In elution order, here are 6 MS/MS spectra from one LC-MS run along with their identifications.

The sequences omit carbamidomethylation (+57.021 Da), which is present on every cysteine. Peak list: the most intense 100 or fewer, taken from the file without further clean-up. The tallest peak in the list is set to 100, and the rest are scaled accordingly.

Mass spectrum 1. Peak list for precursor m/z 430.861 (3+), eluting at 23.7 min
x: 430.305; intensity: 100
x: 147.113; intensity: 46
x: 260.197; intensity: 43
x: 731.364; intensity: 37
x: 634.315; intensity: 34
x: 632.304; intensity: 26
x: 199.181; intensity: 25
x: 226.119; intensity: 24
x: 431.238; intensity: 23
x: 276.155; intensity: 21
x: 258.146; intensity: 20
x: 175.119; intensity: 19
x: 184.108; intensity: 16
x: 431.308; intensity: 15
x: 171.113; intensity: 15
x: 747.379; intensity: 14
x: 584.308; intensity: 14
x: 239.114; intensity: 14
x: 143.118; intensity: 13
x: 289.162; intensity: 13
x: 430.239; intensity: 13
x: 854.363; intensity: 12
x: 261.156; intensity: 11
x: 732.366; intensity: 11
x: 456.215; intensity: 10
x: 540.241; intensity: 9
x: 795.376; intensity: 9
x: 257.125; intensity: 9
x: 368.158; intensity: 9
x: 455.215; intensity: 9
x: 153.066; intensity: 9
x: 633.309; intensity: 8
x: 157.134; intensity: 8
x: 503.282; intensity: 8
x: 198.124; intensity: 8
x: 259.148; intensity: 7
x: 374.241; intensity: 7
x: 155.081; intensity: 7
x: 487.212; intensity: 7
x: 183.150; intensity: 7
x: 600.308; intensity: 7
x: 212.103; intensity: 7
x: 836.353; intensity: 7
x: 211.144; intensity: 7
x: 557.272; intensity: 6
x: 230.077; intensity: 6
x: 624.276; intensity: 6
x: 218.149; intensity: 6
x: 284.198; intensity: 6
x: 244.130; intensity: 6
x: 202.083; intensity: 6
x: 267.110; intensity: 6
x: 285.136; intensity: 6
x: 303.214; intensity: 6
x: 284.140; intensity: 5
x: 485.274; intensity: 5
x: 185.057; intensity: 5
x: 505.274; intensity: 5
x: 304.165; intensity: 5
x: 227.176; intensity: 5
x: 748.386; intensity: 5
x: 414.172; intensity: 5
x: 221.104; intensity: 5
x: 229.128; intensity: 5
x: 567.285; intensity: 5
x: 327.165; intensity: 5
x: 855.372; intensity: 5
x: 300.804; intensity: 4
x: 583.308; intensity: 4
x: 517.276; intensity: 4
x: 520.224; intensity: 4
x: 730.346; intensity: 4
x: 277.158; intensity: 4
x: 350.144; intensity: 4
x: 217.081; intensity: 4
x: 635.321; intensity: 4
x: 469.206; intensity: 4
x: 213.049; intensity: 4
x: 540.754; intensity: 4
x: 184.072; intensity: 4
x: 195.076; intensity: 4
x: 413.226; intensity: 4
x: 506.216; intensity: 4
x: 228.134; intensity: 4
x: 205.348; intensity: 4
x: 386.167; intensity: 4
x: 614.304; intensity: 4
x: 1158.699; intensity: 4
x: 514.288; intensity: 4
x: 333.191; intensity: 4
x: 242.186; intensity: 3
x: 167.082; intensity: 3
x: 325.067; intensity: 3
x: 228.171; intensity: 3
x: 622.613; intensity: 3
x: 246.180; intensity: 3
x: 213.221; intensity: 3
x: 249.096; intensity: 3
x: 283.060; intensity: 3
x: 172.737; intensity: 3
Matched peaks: 184.108 a2, 239.114 y2-18, 854.363 y7, 540.241 y9^2, 257.125 y2, 368.158 y3-18, 487.212 y4, 212.103 b2, 836.353 y7-18, 624.276 y5, 855.372 y7 iso1, 469.206 y4-18, 195.076 b2-17, 386.167 y3
Peptide matches:
1. NPPQTEHTEHT - very likely, 90%

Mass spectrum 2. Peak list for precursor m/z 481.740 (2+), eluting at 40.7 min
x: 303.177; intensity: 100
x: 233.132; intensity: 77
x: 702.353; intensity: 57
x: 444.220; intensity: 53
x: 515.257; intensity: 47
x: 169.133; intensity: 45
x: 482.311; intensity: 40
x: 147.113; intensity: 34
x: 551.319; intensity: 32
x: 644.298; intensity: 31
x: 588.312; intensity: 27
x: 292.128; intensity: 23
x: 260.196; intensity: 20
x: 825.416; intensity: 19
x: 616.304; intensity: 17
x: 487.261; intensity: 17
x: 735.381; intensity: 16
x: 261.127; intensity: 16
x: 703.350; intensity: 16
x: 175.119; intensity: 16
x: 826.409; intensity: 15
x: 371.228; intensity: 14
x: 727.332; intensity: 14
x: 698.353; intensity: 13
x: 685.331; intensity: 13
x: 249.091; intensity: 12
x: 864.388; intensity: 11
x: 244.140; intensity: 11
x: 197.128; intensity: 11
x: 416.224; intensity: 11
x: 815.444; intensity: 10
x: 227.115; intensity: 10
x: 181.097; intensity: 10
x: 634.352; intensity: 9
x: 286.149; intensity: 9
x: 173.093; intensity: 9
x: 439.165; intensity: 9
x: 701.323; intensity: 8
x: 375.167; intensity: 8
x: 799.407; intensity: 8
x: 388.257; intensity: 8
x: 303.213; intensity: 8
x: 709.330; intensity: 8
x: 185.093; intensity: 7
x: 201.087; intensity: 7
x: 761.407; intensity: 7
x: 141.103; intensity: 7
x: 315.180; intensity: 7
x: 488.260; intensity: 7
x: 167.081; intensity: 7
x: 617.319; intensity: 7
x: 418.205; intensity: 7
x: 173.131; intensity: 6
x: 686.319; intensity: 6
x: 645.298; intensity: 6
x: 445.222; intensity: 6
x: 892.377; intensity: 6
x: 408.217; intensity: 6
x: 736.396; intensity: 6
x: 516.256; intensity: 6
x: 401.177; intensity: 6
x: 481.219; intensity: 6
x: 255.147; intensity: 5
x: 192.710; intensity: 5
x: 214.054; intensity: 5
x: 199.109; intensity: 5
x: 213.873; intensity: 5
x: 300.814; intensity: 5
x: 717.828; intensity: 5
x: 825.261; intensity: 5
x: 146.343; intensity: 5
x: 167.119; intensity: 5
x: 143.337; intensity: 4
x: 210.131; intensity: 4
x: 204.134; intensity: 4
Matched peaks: 303.177 y2, 233.132 a2, 702.353 y6, 588.312 y5, 261.127 b2, 703.350 y6 iso1, 175.119 y1, 685.331 y6-17, 197.128 b2-64, 815.444 y7, 286.149 y2-17, 375.167 b3, 418.205 y3, 408.217 y7^2, 401.177 y3-17
Peptide matches:
1. M(ox)LNGLDQR - near certain, 99%
Probable co-eluting peptide: SRAEAETM(ox)YQIK (3+, m/z 481.57): 147.113 y1, 244.140 b2, 260.196 y2, 315.180 b3, 388.257 y3, 444.220 b4, 515.257 b5, 551.319 y4, 644.298 b6, 698.353 y5, 799.407 y6, 892.377 b8

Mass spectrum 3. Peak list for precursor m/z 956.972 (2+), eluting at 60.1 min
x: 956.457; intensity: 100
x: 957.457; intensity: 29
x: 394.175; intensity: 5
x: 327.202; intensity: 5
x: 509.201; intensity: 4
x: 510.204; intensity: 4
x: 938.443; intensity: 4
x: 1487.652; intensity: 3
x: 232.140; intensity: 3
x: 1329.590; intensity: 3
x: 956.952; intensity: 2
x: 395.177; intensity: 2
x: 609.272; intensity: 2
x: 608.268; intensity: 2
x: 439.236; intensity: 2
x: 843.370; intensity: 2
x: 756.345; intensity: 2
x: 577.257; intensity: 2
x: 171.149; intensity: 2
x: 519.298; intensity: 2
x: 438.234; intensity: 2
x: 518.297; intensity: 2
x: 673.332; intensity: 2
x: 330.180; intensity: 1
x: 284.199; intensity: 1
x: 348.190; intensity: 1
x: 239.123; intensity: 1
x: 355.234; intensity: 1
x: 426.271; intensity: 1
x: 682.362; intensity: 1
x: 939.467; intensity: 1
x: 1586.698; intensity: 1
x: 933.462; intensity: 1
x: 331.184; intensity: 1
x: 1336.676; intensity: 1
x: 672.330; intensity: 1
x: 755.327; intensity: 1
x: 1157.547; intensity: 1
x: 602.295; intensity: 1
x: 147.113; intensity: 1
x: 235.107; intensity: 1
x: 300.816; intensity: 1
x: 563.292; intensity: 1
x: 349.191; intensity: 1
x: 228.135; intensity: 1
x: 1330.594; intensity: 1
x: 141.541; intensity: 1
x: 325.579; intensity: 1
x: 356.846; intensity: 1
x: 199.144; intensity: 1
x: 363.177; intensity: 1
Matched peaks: 327.202 b3, 232.140 y2, 1329.590 y13, 577.257 y5, 171.149 a2, 426.271 b4, 933.462 y9, 1336.676 b14, 672.330 y6-18, 1157.547 y11, 1330.594 y13 iso1, 199.144 b2
Peptide matches:
1. VVQVSAGDSHTAALTEDGR - very likely, 90%

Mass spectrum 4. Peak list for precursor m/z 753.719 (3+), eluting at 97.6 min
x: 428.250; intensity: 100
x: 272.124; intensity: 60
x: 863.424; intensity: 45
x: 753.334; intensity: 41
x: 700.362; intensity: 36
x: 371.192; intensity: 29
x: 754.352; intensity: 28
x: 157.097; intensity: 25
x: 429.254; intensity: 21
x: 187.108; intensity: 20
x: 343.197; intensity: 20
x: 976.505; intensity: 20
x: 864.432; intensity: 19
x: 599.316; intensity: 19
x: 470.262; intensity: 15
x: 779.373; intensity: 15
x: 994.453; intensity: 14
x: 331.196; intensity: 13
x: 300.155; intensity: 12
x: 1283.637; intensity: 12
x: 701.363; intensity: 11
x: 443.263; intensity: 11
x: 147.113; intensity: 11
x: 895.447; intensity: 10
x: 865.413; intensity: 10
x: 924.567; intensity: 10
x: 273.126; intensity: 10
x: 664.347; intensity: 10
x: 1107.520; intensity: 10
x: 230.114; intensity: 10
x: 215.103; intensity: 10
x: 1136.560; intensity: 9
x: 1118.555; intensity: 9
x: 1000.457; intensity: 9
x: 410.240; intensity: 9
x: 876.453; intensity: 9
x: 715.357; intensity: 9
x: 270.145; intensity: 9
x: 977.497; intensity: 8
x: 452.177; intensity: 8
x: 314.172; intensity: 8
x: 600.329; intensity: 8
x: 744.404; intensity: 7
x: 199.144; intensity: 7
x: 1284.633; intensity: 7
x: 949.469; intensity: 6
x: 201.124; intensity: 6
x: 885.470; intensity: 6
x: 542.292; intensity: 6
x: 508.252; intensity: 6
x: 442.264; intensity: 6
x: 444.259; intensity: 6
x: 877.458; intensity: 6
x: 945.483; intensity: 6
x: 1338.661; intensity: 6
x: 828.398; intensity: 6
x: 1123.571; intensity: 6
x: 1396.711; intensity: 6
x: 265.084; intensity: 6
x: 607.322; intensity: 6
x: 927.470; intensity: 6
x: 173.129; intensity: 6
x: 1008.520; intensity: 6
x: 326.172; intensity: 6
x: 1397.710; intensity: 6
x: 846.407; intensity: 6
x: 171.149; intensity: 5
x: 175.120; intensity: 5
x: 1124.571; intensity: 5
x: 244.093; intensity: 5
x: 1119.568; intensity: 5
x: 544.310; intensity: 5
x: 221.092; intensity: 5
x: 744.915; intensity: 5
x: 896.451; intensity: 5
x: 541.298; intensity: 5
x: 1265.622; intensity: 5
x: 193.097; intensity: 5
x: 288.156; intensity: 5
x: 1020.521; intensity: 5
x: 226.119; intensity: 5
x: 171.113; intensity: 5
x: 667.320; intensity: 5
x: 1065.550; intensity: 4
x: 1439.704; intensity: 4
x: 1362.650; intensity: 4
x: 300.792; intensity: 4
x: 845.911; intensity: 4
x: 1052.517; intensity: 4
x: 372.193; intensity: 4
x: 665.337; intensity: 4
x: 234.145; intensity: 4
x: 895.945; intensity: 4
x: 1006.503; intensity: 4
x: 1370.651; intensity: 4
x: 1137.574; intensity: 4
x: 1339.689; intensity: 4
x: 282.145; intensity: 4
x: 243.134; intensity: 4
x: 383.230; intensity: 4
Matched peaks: 428.250 y4, 272.124 b3, 863.424 y8, 700.362 y7, 371.192 b4, 157.097 b2, 429.254 y4 iso1, 187.108 internal VD-28, 343.197 a4, 976.505 y9, 864.432 y8 iso1, 599.316 y6, 470.262 b5, 331.196 y3, 1283.637 b13, 701.363 y7 iso1, 147.113 y1, 895.447 y17^2, 273.126 b3 iso1, 215.103 internal VD, 1136.560 b12, 1118.555 b12-18, 410.240 y4-18, 314.172 y3-17, 199.144 internal VV, 1284.633 b13 iso1, 542.292 y5, 442.264 a5, 1338.661 y12, 1123.571 y10, 1396.711 b14, 1397.710 b14 iso1, 846.407 y8-17, 171.149 internal VV-28, 1124.571 y10 iso1, 1119.568 b12-18 iso1, 896.451 y17^2 iso2, 1265.622 b13-18, 1439.704 y13, 845.911 y16^2, 372.193 b4 iso1, 234.145 y2, 895.945 y17^2 iso1, 282.145 internal PPS
Peptide matches:
1. GVDVVVGGHTNTFLYTGNPPSK - near certain, 99%
Probable co-eluting peptide: GVGAVKENDEIEAGIDGVVSM(ox)R (3+, m/z 754.37): 175.120 y1, 508.252 y4, 607.322 y5, 664.347 y6, 779.373 y7, 949.469 y9

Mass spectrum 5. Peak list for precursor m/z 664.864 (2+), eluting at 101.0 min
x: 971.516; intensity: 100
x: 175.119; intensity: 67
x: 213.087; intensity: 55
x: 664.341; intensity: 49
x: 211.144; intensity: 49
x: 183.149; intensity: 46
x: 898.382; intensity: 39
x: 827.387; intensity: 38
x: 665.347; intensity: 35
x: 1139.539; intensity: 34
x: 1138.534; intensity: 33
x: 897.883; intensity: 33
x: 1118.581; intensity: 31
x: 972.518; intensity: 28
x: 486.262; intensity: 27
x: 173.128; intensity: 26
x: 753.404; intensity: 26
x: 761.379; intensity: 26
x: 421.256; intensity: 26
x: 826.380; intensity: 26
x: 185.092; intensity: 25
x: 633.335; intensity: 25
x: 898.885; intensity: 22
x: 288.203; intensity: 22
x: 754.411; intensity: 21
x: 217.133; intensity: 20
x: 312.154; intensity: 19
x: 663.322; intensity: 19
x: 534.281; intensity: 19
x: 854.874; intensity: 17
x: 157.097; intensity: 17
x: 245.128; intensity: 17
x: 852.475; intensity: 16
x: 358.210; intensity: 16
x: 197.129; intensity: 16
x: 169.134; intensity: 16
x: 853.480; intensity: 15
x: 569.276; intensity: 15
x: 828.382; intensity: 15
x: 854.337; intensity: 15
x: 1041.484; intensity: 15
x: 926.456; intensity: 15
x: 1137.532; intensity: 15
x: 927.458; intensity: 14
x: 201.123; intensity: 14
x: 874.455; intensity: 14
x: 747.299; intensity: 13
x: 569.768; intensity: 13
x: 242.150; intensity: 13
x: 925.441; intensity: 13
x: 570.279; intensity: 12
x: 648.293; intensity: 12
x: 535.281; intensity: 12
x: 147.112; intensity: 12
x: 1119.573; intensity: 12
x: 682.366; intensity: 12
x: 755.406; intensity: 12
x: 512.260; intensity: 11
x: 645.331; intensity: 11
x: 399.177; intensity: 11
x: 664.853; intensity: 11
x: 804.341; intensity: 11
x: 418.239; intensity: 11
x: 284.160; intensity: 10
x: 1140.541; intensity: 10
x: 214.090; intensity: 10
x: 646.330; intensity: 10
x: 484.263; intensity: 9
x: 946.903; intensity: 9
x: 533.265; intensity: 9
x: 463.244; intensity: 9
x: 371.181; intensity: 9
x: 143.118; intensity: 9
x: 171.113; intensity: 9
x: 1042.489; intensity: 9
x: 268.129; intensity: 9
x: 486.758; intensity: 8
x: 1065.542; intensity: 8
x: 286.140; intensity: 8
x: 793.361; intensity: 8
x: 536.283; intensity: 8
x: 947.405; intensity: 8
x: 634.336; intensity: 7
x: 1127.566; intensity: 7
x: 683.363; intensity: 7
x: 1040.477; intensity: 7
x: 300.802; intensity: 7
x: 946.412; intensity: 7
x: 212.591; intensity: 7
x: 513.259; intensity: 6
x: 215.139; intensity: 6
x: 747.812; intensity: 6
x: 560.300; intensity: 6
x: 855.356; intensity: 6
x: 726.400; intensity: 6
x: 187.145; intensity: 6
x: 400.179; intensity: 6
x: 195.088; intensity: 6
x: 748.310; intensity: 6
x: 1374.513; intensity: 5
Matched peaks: 971.516 y8, 175.119 y1, 211.144 b2, 183.149 a2, 1118.581 y9, 972.518 y8 iso1, 486.262 y8^2, 761.379 y6, 358.210 b3, 874.455 y7, 648.293 y5, 418.239 y3, 533.265 y4
Peptide matches:
1. LPFPIIDDKDR - near certain, 99%
Probable co-eluting peptide: GFGHIGIAVPDVYEACKR (3+, m/z 663.67): 399.177 b4, 463.244 y3, 512.260 b5, 534.281 y4, 663.322 y5, 682.366 b7, 753.404 b8, 852.475 b9, 1040.477 y8, 1137.532 y9

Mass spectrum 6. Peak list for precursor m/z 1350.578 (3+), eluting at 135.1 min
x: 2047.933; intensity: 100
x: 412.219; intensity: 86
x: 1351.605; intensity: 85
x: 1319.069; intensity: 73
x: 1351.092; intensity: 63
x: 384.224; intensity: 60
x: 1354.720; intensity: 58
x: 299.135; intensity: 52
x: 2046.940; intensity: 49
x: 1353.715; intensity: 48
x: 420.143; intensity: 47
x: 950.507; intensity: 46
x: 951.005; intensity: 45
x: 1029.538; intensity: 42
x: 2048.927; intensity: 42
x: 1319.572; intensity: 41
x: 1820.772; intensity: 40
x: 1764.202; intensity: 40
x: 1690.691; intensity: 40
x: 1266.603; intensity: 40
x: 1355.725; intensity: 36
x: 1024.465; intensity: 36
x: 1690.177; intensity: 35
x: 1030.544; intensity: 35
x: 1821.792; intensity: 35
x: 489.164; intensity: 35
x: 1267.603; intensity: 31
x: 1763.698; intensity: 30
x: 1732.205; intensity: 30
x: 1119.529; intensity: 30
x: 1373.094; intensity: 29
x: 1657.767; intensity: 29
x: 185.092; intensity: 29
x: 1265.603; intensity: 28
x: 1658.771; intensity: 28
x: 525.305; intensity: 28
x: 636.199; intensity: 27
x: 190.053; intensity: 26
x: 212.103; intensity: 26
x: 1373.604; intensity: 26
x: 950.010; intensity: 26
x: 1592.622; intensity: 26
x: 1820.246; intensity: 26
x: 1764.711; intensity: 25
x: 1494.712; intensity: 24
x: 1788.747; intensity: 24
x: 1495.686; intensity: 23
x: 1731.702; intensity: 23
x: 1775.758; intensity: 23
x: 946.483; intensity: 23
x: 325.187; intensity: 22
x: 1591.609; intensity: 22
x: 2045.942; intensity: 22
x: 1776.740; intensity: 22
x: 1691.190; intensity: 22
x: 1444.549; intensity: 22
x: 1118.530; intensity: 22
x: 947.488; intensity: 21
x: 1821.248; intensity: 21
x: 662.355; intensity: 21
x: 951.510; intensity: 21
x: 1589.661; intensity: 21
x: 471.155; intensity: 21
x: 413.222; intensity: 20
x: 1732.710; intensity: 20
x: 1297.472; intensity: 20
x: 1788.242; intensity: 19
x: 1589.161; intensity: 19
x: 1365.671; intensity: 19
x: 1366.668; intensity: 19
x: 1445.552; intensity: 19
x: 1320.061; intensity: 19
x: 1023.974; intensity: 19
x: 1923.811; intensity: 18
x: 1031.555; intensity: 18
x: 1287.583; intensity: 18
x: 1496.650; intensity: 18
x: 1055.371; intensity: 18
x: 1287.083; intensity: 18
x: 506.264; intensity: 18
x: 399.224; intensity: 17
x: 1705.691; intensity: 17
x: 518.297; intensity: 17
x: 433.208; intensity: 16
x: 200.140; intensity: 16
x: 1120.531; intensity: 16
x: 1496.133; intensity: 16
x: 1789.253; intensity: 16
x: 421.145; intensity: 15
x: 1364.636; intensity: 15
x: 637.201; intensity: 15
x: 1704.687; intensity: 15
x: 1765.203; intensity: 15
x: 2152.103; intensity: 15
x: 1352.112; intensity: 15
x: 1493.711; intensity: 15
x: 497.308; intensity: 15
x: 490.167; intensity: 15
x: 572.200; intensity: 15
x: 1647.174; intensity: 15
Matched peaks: 412.219 b4, 384.224 a4, 299.135 b3, 185.092 b2, 525.305 b5, 1592.622 y13 iso1, 1775.758 y15, 1591.609 y13, 1444.549 y12, 413.222 b4 iso1, 1297.472 y11, 1445.552 y12 iso1, 1055.371 y9, 1705.691 y14 iso1, 1704.687 y14, 497.308 a5
Peptide matches:
1. SPNIIM(ox)SDADMDWAVEQAHFALFFNQGQCCCAGSR - very likely, 85%

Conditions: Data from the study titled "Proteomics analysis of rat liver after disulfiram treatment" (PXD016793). The sample was sourced from Rattus norvegicus. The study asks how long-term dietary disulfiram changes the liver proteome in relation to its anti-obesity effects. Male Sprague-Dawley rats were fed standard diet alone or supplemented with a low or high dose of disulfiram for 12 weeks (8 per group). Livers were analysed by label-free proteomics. The sample: strain: Sprague-Dawley; material: liver; treatment: none (standard diet alone); dose: 0 mg/kg body weight; medium: standard diet; time: 12 weeks. Proteins were cut into peptides with trypsin. Acquisition details: instrument Q Exactive, fragmentation HCD.